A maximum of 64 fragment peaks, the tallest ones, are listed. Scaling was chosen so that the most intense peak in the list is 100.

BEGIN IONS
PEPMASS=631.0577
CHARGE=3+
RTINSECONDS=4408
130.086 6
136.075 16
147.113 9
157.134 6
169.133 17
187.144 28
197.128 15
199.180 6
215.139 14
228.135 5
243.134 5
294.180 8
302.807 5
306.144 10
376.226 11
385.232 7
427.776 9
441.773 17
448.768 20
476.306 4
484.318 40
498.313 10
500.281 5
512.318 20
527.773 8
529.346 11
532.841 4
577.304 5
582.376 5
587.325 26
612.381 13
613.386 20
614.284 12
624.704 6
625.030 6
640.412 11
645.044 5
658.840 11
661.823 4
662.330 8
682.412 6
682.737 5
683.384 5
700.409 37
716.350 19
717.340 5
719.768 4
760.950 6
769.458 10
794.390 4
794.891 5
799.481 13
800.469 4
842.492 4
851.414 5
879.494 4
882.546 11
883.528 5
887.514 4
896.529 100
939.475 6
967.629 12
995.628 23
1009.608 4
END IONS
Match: RELLKELLPVIGQNLR [90%]
Calculated mass: 1890.1415 Da | Matched intensity: 53% | Order not fixed by the main ion series: R1-L4, G12-R16
Peak identities: 169.133 PV-CO internal, 197.128 PV internal, 215.139 EL-CO internal, 228.135 NL internal, 243.134 EL internal, 376.226 b6-H2O(2+), 385.232 b6(2+), 441.773 b7(2+), 448.768 y8(2+), 498.313 b8(2+), 512.318 b4, 587.325 y5, 640.412 b5, 683.384 y6-NH3, 700.409 y6, 769.458 b6, 799.481 y7, 879.494 y8-NH3, 882.546 b7, 896.529 y8, 967.629 a8, 995.628 b8, 1009.608 y9

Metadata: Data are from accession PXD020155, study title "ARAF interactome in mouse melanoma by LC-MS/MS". Sampled organism(s): Mus musculus. Sample conditions: strain: NRAS-mutated mouse melanoma cells; material: cultured melanoma cells; medium: HAM F-12 with 10% fetal bovine serum; extract: anti-ARAF immunoprecipitation, on-bead tryptic digest. The digestion used trypsin. Which instrument and fragmentation? Q Exactive HF-X and HCD.